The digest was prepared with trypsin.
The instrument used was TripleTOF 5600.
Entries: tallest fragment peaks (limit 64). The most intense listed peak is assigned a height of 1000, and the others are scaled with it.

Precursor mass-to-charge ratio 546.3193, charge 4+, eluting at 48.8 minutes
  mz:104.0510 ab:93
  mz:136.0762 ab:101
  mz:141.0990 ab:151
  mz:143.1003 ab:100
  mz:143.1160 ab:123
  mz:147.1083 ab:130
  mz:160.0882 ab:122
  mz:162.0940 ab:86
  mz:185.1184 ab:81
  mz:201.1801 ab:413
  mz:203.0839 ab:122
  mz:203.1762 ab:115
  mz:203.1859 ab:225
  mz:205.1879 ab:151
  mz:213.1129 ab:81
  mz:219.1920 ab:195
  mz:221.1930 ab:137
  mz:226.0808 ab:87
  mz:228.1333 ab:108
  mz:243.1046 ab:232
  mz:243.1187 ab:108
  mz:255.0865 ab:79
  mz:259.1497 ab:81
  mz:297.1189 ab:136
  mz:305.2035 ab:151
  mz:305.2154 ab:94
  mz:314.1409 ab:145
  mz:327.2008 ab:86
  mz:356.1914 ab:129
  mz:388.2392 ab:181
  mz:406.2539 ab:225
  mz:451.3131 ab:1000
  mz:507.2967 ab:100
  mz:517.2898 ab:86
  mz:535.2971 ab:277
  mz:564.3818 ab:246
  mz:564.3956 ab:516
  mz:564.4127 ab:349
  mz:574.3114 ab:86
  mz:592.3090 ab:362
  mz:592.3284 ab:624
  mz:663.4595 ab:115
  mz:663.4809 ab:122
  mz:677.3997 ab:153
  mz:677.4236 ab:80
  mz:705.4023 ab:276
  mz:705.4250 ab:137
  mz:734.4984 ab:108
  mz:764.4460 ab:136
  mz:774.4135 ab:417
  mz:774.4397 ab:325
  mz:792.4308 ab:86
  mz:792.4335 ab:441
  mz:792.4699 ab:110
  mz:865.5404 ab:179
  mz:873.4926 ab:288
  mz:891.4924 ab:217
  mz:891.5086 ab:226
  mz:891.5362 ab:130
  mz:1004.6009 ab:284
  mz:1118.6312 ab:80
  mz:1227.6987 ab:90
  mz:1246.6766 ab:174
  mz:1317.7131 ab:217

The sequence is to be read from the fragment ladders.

The precursor sits at m/z 546.3193 with charge 4+, so the neutral mass is 2181.248 Da.

Take water plus a proton (19.018) as the start and read the y series from the C-terminus:
y1 451.3131: +432.2953 = K(+304.21)
y2 564.3956: +113.0825 = L/I
y3 663.4809: +99.0853 = V
y4 734.4984: +71.0175 = A
y5 865.5404: +131.0420 = M
Going from the last y ion to the whole peptide (MH+): 1316.71 = an unresolved gap

b ions, from the N-terminus, starting at a proton (1.007):
b1 406.2539: +405.2466 = T with the terminal +304.21
b2 535.2971: +129.0432 = E
b3 592.3284: +57.0313 = G
b4 705.4023: +113.0739 = L/I
b5 792.4335: +87.0312 = S
b6 891.5086: +99.0751 = V
b7 1004.6009: +113.0923 = L/I
b8 1118.6312: +114.0303 = N
b9 1246.6766: +128.0454 = Q
b10 1317.7131: +71.0365 = A

Result: (itraq8)-TEGLSVLNQAMAVIK(itraq8), 2181.265 Da (calculated). The steps do not tell L from I, so the letters chosen there are not shown by the ladders.

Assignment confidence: 99%
Annotated peaks: y1 (451.3131), y2 (564.3956), y3 (663.4809), y4 (734.4984), y5 (865.5404), b1 (406.2539), b2 (535.2971), b3 (592.3284), b4 (705.4023), b5 (792.4335), b6 (891.5086), b7 (1004.6009), b8 (1118.6312), b9 (1246.6766), b10 (1317.7131), b2-H2O (517.2898), b3-H2O (574.3114), b5-H2O (774.4397), b6-H2O (873.4926), a2 (507.2967), int. AM (203.0839), int. LN (228.1333), int. NQ (243.1046), int. NQA (314.1409), int. VLN (327.2008), int. LNQ (356.1914), imm(M) (104.0510)